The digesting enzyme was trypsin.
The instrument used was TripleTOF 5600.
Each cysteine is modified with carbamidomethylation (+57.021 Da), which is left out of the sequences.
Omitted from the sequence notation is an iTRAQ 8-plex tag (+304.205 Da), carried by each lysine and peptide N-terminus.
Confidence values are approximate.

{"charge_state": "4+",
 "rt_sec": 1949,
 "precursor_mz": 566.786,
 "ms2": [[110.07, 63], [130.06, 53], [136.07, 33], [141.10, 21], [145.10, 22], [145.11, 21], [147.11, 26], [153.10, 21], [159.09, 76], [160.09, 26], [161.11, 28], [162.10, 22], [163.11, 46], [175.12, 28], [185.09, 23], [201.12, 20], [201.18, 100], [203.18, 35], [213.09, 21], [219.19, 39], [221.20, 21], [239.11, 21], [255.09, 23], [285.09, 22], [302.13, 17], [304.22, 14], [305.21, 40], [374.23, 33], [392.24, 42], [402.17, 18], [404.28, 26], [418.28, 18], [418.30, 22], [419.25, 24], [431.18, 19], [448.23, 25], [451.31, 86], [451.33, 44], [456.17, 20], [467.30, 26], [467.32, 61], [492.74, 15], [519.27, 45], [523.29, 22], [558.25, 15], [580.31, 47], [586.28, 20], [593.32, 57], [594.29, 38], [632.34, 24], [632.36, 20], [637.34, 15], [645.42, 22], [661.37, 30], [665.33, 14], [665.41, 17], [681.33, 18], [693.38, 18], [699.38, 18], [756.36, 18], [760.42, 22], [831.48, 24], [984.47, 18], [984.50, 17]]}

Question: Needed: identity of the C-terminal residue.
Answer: Residue: arginine (R).

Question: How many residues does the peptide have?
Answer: Residue count: 18.

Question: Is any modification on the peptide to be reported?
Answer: None to report.

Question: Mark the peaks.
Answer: 159.09 (imm(W)), 580.31 (b3), 519.27 (y4), 392.24 (b1), 175.12 (y1), 448.23 (y3), 760.42 (y6), 523.29 (b2), 632.36 (y5), 693.38 (b4)

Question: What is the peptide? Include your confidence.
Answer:
  SMGLPDQDEGAVQLAWSR (0.99)

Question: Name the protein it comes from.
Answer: Dienelactone hydrolase domain-containing protein (Ahy_B03g067178, A0A445A5Z7), residues 245 to 262.

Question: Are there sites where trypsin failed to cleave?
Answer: Zero missed sites.

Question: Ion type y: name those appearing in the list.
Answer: y1, y3, y4, y5 and y6.

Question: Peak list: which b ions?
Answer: b1, b2, b3 and b4.